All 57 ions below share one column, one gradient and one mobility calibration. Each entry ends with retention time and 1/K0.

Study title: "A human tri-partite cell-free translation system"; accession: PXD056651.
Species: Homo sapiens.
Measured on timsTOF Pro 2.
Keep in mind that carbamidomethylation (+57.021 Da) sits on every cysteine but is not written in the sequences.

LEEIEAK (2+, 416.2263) RT 21.5 min; 1/K0 = 0.779
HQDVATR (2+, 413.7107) RT 6.9 min; 1/K0 = 0.749
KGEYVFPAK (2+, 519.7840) RT 29.2 min; 1/K0 = 0.876
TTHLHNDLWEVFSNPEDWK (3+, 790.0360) RT 88.5 min; 1/K0 = 0.904
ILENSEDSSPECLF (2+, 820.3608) RT 84.7 min; 1/K0 = 1.037
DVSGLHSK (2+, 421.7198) RT 9.9 min; 1/K0 = 0.765
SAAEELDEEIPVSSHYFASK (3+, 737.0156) RT 71.9 min; 1/K0 = 0.943
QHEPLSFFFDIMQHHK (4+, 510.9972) RT 88.9 min; 1/K0 = 0.761
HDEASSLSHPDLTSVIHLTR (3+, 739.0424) RT 68.3 min; 1/K0 = 0.944
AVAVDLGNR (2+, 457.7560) RT 34.9 min; 1/K0 = 0.793
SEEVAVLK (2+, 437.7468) RT 33.8 min; 1/K0 = 0.782
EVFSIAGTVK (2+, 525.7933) RT 60.5 min; 1/K0 = 0.844
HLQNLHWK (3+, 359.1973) RT 22.3 min; 1/K0 = 0.708
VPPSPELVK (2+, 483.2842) RT 40.4 min; 1/K0 = 0.837
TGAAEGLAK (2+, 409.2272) RT 13.8 min; 1/K0 = 0.747
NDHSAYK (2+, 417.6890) RT 2.0 min; 1/K0 = 0.747
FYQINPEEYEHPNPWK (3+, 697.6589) RT 71.0 min; 1/K0 = 0.946
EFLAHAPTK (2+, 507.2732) RT 26.4 min; 1/K0 = 0.854
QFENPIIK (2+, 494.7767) RT 52.9 min; 1/K0 = 0.858
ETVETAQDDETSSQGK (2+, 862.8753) RT 14.6 min; 1/K0 = 1.028
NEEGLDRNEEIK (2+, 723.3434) RT 20.3 min; 1/K0 = 0.986
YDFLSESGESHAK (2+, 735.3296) RT 39.8 min; 1/K0 = 1.019
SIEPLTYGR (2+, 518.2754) RT 46.6 min; 1/K0 = 0.823
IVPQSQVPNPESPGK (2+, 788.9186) RT 41.7 min; 1/K0 = 1.001
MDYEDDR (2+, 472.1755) RT 16.0 min; 1/K0 = 0.796
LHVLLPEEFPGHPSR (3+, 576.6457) RT 64.0 min; 1/K0 = 0.875
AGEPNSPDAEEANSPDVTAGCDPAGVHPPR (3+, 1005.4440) RT 48.3 min; 1/K0 = 1.048
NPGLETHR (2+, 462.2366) RT 10.3 min; 1/K0 = 0.786
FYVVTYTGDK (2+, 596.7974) RT 55.8 min; 1/K0 = 0.905
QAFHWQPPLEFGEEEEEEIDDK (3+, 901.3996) RT 87.6 min; 1/K0 = 0.980
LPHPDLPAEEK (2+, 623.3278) RT 40.8 min; 1/K0 = 0.915
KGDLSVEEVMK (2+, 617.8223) RT 42.8 min; 1/K0 = 0.960
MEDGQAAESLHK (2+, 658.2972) RT 17.1 min; 1/K0 = 0.934
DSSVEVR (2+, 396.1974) RT 13.9 min; 1/K0 = 0.751
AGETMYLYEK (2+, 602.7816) RT 45.2 min; 1/K0 = 0.923
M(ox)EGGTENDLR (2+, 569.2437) RT 13.2 min; 1/K0 = 0.857
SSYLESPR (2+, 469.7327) RT 25.8 min; 1/K0 = 0.820
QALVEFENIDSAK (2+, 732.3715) RT 66.8 min; 1/K0 = 0.997
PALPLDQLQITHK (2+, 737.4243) RT 69.7 min; 1/K0 = 1.046
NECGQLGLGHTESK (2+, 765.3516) RT 21.4 min; 1/K0 = 1.005
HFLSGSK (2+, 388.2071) RT 11.9 min; 1/K0 = 0.743
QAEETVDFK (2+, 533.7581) RT 29.8 min; 1/K0 = 0.859
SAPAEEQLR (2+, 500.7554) RT 18.8 min; 1/K0 = 0.824
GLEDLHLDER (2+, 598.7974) RT 49.6 min; 1/K0 = 0.932
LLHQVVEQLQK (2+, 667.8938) RT 45.6 min; 1/K0 = 0.969
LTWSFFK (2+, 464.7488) RT 84.7 min; 1/K0 = 0.777
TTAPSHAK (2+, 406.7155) RT 2.7 min; 1/K0 = 0.754
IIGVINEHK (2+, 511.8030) RT 30.0 min; 1/K0 = 0.860
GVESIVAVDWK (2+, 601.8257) RT 75.7 min; 1/K0 = 0.923
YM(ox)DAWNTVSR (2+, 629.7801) RT 40.1 min; 1/K0 = 0.904
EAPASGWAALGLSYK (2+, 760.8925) RT 81.0 min; 1/K0 = 1.089
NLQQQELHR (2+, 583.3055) RT 15.4 min; 1/K0 = 0.889
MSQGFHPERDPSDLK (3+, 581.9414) RT 29.2 min; 1/K0 = 0.803
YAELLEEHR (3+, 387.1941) RT 34.3 min; 1/K0 = 0.724
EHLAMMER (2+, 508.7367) RT 25.0 min; 1/K0 = 0.828
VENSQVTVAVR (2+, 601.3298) RT 32.1 min; 1/K0 = 0.887
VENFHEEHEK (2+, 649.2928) RT 9.1 min; 1/K0 = 0.913